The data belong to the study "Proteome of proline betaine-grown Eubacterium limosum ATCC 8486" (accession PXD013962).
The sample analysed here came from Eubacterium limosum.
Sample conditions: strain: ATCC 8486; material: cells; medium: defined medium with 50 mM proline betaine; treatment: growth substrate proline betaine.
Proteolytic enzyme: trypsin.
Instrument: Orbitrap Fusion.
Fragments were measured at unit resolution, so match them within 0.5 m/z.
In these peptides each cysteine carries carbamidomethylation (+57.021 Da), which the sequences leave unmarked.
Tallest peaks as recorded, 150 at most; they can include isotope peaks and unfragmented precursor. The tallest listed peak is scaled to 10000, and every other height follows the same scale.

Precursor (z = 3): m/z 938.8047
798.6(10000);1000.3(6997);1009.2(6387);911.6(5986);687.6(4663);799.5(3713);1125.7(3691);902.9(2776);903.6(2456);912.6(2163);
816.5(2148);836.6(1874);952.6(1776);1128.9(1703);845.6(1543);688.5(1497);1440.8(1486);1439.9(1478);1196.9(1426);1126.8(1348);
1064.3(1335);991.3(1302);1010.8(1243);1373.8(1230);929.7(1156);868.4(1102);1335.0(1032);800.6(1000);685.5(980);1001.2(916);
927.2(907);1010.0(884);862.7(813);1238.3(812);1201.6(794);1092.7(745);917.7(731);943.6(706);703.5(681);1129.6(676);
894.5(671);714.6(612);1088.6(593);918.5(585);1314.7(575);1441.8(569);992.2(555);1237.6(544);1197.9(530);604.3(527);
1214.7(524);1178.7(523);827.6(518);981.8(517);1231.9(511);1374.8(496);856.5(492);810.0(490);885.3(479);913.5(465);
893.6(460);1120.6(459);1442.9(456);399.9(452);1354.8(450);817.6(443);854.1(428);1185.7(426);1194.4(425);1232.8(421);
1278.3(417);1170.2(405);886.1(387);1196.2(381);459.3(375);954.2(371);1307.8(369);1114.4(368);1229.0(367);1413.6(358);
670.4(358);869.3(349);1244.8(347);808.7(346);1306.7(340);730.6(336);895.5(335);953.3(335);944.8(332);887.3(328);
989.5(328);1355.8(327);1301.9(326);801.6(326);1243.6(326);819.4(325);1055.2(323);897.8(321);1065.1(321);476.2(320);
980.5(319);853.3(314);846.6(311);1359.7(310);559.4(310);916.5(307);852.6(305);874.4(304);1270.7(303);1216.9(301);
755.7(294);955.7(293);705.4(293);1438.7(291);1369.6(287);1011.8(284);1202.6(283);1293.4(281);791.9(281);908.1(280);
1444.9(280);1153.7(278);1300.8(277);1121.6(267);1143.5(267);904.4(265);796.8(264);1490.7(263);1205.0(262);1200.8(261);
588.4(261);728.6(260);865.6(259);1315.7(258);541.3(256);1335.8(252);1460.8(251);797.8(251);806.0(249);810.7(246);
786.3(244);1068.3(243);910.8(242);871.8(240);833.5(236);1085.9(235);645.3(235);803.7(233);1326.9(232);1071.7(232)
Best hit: IVQSMEKPGDNCTGTADVLPLEAQIK, probability 99%
Mods: only the fixed ones | Formula: C119H200N32O42S2 | Calculated mass: 2813.3939 Da | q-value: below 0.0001 | Measured neutral mass: 2813.392 Da | Order taken from the database: I1-V2, Q3-M5, P8-C12, G14-T15, P20-L21, E22-I25
Fragment annotation: b(5) at 559.4, y(5) at 588.4, b(6)-H2O at 670.4, y(7) at 798.6, y(7) iso1 at 799.5, b(7) at 816.5, b(7) iso1 at 817.6, b(16)-H2O^2 at 836.6, b(16)^2 at 845.6, y(24)^3 at 868.4, y(8)-H2O at 893.6, b(17)^2 at 902.9, y(8) at 911.6, y(8) iso1 at 912.6, b(9)-H2O or b(18)^2 at 952.6, y(19)-H2O^2 at 991.3, y(19)^2 at 1000.3, b(19)^2 at 1009.2, y(9) at 1010.8, y(9) iso1 at 1011.8, y(20)^2 at 1064.3, y(10) at 1125.7, y(10) iso1 at 1126.8, y(21)^2 at 1128.9, y(11) at 1196.9, y(11) iso1 at 1197.9, b(25)^2 at 1335.0, y(13) at 1354.8, y(13) iso1 at 1355.8, b(12) at 1359.7, b(13) at 1460.8